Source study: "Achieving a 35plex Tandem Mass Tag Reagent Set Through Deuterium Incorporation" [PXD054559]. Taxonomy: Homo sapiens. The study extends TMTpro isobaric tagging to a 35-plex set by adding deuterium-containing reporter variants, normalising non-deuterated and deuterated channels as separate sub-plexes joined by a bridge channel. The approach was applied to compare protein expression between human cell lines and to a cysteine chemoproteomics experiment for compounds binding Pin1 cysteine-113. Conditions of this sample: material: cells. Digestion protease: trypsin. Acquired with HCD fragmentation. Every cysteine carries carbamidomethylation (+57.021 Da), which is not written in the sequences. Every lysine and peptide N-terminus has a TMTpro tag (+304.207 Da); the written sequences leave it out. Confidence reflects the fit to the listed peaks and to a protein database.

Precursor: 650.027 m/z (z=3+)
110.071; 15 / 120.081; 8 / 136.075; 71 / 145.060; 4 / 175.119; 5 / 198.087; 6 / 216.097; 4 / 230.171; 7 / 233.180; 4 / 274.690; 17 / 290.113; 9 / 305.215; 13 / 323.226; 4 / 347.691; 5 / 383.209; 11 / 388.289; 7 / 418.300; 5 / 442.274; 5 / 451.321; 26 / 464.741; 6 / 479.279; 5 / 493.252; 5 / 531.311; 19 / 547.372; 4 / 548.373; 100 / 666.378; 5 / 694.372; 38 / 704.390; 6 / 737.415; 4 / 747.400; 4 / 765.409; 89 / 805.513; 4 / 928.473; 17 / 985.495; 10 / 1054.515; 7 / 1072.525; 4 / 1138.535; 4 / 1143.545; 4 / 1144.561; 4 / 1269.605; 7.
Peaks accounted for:
mz,ion
451.32,y1 +K
548.37,y2 +P
274.69,y2++
805.51,y5 +GSL
531.31,b2 +PE
694.37,b3 +Y
765.41,b4 +A
928.47,b5 +Y
985.50,b6 +G
1072.53,b7 +S
747.40,b4-H2O
1054.52,b7-H2O
1269.61,b10-H2O
666.38,a3
737.42,a4
145.06,int. GS
198.09,int. GSA-H2O
216.10,int. GSA
136.08,immonium Y
305.22,cleaved tag
Putative peptide: PEYAYGSAGSLPK
Probability correct: 99%
PTMs: only the fixed ones
Bonds covered: 9 of 12
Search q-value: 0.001
From protein: Peptidyl-prolyl cis-trans isomerase FKBP5 (FKBP5, Q13451)
Protein positions: 109-121
Organism: Homo sapiens
Residues the ladder does not order: P1-E2, G9-L11